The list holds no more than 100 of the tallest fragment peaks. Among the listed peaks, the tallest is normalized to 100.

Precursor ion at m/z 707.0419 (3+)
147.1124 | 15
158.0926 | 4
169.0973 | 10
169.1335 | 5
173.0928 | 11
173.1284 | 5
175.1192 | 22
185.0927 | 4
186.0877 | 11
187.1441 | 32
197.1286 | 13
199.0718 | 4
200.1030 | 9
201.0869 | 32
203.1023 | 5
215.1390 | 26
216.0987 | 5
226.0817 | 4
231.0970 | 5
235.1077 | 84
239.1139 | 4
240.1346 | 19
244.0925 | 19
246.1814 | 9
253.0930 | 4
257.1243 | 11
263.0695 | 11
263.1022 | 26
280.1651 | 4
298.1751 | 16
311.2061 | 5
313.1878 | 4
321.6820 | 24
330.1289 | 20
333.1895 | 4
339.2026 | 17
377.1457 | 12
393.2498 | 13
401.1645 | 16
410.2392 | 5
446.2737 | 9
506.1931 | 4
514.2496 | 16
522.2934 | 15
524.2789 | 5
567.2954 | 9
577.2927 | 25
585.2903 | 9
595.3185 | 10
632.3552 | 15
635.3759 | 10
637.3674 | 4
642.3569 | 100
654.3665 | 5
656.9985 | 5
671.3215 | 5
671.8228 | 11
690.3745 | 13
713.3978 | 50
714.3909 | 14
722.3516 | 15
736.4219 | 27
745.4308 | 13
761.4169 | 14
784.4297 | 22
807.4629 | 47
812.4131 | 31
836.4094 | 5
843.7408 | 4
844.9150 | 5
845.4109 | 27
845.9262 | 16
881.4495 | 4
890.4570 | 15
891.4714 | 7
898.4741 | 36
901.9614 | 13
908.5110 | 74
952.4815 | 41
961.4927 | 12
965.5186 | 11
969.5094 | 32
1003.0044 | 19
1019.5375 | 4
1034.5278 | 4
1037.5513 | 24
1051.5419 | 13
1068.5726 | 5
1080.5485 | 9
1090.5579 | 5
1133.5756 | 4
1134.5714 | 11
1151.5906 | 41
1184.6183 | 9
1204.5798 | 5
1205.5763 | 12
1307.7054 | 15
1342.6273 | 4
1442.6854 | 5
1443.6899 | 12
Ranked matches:
1. AEEALAQVPAAVANAAPVEAAR | 99%
Modified residues: none
Elemental formula: C91H151N27O31
Monoisotopic mass: 2118.1069 Da
Error: -1.4 ppm
Matched intensity: 36%
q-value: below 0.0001
Protein match: Thioredoxin domain (Pden_2371, A1B4L7)
Position in protein: 184-205
Explained peaks: {"642.3569": "y6", "713.3978": "y7", "952.4815": "y10-NH3", "898.4741": "y9", "969.5094": "y10", "201.0869": "b2", "812.4131": "b8", "321.6820": "y6^2", "175.1192": "y1", "784.4297": "y8", "330.1289": "b3", "240.1346": "internal PAA", "339.2026": "internal VPAA", "514.2496": "b5", "401.1645": "b4", "1307.7054": "y14", "1051.5419": "b11", "257.1243": "internal ANA", "173.0928": "a2", "585.2903": "b6", "410.2392": "internal PAAVA", "524.2789": "internal PAAVAN", "1068.5726": "y11", "313.1878": "internal LAQ", "881.4495": "y9-NH3", "158.0926": "y1-NH3", "1133.5756": "b12-NH3"}
Probably mixed in: DFNETATLEFVK [z=2] - y1 147.1124, y2 246.1814, b2 263.1022, b3 377.1457, y3 393.2498, y4 522.2934, y5 635.3759, y6 736.4219, y7 807.4629, y8 908.5110, y9 1037.5513, y10 1151.5906

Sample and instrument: Biological source: Paracoccus denitrificans SD1. Conditions of this sample: material: cells. Protease used: trypsin. Tandem mass spectra were obtained on Orbitrap Exploris 480 by means of HCD fragmentation.